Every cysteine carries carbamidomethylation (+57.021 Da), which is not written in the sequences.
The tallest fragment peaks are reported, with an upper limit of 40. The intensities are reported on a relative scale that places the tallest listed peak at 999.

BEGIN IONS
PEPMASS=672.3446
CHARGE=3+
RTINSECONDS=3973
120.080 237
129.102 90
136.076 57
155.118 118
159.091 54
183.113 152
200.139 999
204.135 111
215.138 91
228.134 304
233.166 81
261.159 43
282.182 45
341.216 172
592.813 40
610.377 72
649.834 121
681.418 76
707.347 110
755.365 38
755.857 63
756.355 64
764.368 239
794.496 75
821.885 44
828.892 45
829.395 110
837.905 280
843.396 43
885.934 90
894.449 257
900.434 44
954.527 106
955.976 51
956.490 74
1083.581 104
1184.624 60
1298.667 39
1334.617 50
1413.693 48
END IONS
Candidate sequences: {"NLLFNDNTECLARLHGK": "very strong, 99%"}
Mods: only the fixed ones; Elemental formula: C86H139N27O27S; Calculated mass: 2014.0054 Da; Mass error: +3.2 ppm; Matched intensity: 84%; Protein's organism: Homo sapiens; Order not shown by the fragments: N1-L2, R13-L14, G16-K17
Peak assignments: 120.080 is imm. F; 129.102 is y1-H2O; 200.139 is a2; 204.135 is y2; 228.134 is b2; 233.166 is LF-CO internal; 261.159 is LF internal; 341.216 is b3; 592.813 is y10++; 610.377 is y5; 649.834 is y11++; 681.418 is y6; 707.347 is y12++; 755.365 is y13-H2O++; 755.857 is y13-NH3++; 756.355 is y13-NH3++ M+1; 764.368 is y13++; 794.496 is y7; 828.892 is y14-H2O++; 829.395 is b14-NH3++; 837.905 is b14++; 885.934 is y15-NH3++; 894.449 is y15++; 954.527 is y8; 1083.581 is y9; 1184.624 is y10; 1298.667 is y11; 1334.617 is b11; 1413.693 is y12

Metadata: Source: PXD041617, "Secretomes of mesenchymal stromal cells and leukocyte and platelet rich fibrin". This one is from Homo sapiens. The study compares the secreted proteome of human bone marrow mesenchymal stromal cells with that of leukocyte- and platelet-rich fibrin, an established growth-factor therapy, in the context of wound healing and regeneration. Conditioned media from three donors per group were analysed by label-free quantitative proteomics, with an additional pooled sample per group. Recorded for this sample: material: L-PRF conditioned medium; extract: conditioned medium, 3 kDa ultrafiltration. Protease: trypsin. Spectra were recorded on LTQ Orbitrap Elite using HCD fragmentation.